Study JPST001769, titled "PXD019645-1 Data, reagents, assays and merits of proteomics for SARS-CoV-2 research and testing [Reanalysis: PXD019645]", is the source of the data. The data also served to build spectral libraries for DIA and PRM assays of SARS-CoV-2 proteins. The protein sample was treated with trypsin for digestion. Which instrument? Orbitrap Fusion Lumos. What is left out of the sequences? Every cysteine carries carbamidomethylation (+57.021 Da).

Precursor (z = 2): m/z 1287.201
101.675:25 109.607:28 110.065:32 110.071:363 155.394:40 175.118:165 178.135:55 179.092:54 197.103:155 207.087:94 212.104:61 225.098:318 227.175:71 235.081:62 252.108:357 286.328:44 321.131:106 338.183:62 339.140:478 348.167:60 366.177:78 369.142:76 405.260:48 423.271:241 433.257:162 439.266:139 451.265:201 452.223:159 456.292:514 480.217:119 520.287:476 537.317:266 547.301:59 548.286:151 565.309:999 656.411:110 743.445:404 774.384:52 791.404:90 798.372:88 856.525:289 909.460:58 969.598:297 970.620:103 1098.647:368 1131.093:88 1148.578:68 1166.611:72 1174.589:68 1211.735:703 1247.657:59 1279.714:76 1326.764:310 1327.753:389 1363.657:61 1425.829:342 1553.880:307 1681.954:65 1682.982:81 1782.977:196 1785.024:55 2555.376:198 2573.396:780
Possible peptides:
1. ILSHNPETQQVDIEILSSLPALR | almost certain
Molecular formula: C113H189N31O37
Intensity explained: 79%
Backbone bonds with an ion: 16 of 22
Fragment assignments: b5 565.309 | p 2573.396 | y11 1211.735 | y4 456.292 | int SHN 339.140 | y7 743.445 | y10 1098.647 | H immonium 110.071 | int HN 252.108 | y13 1425.829 | int SH 225.098 | y12 1326.764 | y14 1553.880 | y9 969.598 | y8 856.525 | a5 537.317 | a4 423.271 | b4 451.265 | y16 1782.977 | y1 175.118 | b4-H2O 433.257 | int LSHN 452.223 | int SH-CO 197.103 | b5-NH3 548.286 | y4-NH3 439.266 | y6 656.411 | int SHN-H2O 321.131 | int SH-H2O 207.087 | b7 791.404 | b2 227.175 | b10 1148.578 | y15 1681.954 | int LSH 338.183 | int NP 212.104 | b5-H2O 547.301 | b7-NH3 774.384